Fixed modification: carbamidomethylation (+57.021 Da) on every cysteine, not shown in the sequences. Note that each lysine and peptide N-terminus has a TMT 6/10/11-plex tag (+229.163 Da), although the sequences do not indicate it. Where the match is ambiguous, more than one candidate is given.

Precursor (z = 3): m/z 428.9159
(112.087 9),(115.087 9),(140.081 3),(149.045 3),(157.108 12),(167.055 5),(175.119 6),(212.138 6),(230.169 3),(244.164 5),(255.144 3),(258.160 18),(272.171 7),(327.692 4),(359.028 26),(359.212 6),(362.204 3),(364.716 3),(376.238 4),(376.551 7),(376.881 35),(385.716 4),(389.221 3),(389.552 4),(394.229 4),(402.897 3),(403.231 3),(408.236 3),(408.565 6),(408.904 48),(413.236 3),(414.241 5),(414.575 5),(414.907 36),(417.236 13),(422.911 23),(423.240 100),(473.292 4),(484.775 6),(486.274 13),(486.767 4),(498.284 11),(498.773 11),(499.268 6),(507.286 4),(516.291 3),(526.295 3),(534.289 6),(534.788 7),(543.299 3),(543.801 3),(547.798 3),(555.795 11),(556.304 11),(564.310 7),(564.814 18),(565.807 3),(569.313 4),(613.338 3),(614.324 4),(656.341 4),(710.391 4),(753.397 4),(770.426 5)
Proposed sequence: ERSARSPPR
Probability correct: 95%
Elemental formula: C50[13C]4H94N19[15N]O16 | Calculated mass: 1283.7261 Da | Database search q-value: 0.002 | Protein match: DnaJ heat shock protein family (Hsp40) member C14 (DNAJC14, A0A8V1A5T7) | Residues: 17-25 | Protein's organism: Gallus gallus | Precursor neutral mass: 1283.726 Da
Interpreted peaks:
112.087,imm. R-17
157.108,y(1)-18
175.119,y(1)
230.169,intact tag
255.144,y(2)-17
258.160,b(2)(2+)
272.171,y(2)
359.212,b(1)
385.716,y(7)(2+)
422.911,parent-18(3+)
423.240,parent-17(3+)
498.284,b(2)-17
498.773,b(7)-17(2+)
507.286,b(7)(2+)
753.397,y(7)-17
770.426,y(7)

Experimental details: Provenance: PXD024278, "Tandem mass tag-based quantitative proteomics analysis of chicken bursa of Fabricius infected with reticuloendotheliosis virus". Species of origin: Gallus gallus. Sample details: strain: specific-pathogen-free chicken; material: bursa of Fabricius; fraction: 5. The peptides result from digestion with trypsin. How were the spectra acquired? On Q Exactive Plus, using HCD.